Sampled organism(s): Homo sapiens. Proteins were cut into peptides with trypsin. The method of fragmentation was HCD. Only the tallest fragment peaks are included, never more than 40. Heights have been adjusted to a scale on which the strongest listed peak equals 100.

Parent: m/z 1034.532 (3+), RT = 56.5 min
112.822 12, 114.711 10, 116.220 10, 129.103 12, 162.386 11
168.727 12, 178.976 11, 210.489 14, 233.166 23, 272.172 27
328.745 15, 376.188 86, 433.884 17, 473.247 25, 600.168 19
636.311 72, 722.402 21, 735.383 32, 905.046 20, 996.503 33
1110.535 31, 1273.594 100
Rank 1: IFDIKDGKLLWEQELYNNFVYNSPR [highly likely, 90%]
Modified residues: none
Formula: C145H213N35O41
Protein match: Actin nucleation-promoting factor WASL (WASL, O00401)
Position in protein: 80-104
Species: Homo sapiens
Precursor neutral mass: 3100.574 Da
Stretches of unproven order: I1-D3, I4-L15, N18-F19, N22-S23, P24-R25
Ions assigned:
mz,ion
272.172,y2 +PR
473.247,y4 +NS
636.311,y5 +Y
735.383,y6 +V
996.503,y8 +NF
1110.535,y9 +N
1273.594,y10 +Y
376.188,b3 +IFD
233.166,a2